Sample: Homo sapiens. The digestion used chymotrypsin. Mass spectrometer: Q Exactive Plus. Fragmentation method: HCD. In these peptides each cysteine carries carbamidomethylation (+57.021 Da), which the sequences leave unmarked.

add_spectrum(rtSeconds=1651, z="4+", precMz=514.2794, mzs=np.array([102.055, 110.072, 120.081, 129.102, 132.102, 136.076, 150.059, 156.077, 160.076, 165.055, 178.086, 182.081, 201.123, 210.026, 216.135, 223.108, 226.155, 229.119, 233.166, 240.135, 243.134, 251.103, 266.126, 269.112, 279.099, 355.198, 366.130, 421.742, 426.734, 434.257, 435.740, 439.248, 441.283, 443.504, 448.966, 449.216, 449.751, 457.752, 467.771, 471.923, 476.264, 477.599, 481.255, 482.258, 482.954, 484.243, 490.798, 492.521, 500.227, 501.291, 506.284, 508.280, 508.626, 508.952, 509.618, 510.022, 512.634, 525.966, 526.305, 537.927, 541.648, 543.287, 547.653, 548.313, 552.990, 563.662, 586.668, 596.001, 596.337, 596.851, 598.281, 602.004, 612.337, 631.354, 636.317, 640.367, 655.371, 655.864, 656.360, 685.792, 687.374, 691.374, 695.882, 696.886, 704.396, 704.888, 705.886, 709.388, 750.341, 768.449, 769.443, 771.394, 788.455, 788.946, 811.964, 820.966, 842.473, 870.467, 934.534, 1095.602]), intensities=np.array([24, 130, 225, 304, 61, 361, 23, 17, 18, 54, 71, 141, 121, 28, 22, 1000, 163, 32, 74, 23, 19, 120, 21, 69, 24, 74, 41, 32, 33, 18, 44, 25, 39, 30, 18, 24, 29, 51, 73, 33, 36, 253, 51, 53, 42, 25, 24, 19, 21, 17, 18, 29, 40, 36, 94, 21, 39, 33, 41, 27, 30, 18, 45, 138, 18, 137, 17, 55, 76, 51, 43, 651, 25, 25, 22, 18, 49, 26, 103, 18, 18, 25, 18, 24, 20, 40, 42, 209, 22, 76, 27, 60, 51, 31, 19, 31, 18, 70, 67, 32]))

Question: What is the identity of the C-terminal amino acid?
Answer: Tyrosine (Y)

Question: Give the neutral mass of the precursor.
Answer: That works out to 2053.088 Da: (m/z − 1.00728) × 4.

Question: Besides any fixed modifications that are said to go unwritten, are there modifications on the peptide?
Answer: None to report.

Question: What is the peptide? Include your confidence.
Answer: SYDIEERKVPKPKSKSY
Conf.: firm, 99%
Runners-up: -

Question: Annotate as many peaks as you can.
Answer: 102.055: imm(E) | 136.076: imm(Y) | 182.081: y(1) | 201.123: internal DI-CO | 216.135: internal KS | 223.108: a(2) | 226.155: internal PK | 229.119: internal DI | 243.134: internal IE | 251.103: b(2) | 269.112: y(2) | 279.099: internal YD | 355.198: y(6)++ | 366.130: b(3) | 441.283: internal KPKS | 467.771: y(8)++ | 482.954: y(12)+++ | 484.243: y(4) | 492.521: y(16)++++ | 510.022: prec-NH3++++ | 525.966: y(13)+++ | 526.305: y(13)+++ M+1 | 543.287: internal EERK | 563.662: y(14)+++ | 596.001: b(15)+++ | 596.337: b(15)+++ M+1 | 602.004: y(15)+++ | 612.337: y(5) | 656.360: y(16)+++ | 691.374: y(6)-H2O | 709.388: y(6) | 788.455: y(13)++ | 934.534: y(8)